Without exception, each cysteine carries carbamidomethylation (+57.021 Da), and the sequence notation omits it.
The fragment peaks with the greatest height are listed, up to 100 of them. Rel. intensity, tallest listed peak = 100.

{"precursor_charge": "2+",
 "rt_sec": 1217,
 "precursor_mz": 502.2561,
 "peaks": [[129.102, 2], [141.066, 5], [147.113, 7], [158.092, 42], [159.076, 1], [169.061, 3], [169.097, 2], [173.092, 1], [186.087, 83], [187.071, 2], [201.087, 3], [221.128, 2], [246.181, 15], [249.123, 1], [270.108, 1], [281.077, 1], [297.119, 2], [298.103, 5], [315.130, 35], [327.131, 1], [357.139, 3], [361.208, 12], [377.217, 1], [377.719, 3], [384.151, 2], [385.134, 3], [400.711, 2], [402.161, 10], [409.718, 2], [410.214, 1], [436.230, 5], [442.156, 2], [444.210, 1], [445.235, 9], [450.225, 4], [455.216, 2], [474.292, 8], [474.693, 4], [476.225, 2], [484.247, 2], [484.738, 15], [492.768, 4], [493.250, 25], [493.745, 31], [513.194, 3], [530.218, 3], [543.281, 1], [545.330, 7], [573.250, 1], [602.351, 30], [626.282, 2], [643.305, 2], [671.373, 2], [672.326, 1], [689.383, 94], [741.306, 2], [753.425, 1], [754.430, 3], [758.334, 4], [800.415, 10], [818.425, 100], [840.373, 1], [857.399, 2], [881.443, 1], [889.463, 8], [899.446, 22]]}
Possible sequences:
#1 NAESGAIDVK, probability 99%
Modifications: none | Molecular formula: C41H70N12O17 | Precursor mass error: -0.5 ppm | Share of listed intensity explained: 87% | Observed mass: 1002.498 Da | Order not shown by the fragments: none
Explained peaks: 818.425: y8, 689.383: y7, 186.087: b2, 158.092: a2, 315.130: b3, 493.745: p-NH3^2, 602.351: y6, 493.250: p-H2O^2, 246.181: y2, 361.208: y3, 402.161: b4, 800.415: y8-H2O, 445.235: y9^2, 474.292: y4, 889.463: y9, 545.330: y5, 147.113: y1, 298.103: b3-NH3, 436.230: y9-H2O^2, 758.334: b8, 385.134: b4-NH3, 513.194: b6-NH3, 201.087: int. AE, 169.061: b2-NH3, 530.218: b6, 442.156: b5-NH3, 857.399: b9, 384.151: b4-H2O, 409.718: y8^2, 626.282: b7-NH3, 643.305: b7, 400.711: y8-H2O^2, 297.119: b3-H2O, 671.373: y7-H2O, 129.102: y1-H2O, 741.306: b8-NH3, 840.373: b9-NH3, 173.092: int. AE-CO

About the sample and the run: Sample conditions: run type: standard. MS2 fragmentation method: HCD. The peptides are synthetic standards.